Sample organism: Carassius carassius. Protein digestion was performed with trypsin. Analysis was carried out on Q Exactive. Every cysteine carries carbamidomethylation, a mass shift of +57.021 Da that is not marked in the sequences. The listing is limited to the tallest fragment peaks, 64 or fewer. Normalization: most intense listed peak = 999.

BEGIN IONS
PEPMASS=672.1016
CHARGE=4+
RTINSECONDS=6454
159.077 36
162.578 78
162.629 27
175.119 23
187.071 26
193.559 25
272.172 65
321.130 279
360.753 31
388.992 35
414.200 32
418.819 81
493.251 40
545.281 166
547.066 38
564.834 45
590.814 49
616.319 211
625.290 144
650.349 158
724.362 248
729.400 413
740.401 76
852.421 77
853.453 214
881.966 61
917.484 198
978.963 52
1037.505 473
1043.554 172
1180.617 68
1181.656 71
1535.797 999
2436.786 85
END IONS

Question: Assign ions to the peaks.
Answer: 175.119 y1 +R, 272.172 y2 +P, 545.281 y4 +SW, 616.319 y5 +A, 729.400 y6 +L, 1043.554 y9 +NTV, 1180.617 y10 +H, 590.814 y10^2, 1535.797 y14, 853.453 y16^2 +GL, 881.966 y17^2 +G, 917.484 y18^2 +A, 187.071 b2 +DA, 625.290 b6, 724.362 b7 +V, 852.421 b8 +Q, 1037.505 b11 +AGG, 159.077 a2, 493.251 internal LQHN

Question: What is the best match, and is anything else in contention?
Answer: DATSHLVQAGGLGGLQHNTVLASWPR (high, 99%)

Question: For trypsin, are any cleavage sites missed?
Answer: No, none.

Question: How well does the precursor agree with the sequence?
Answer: Error -0.4 ppm vs. calculated m/z 672.1019.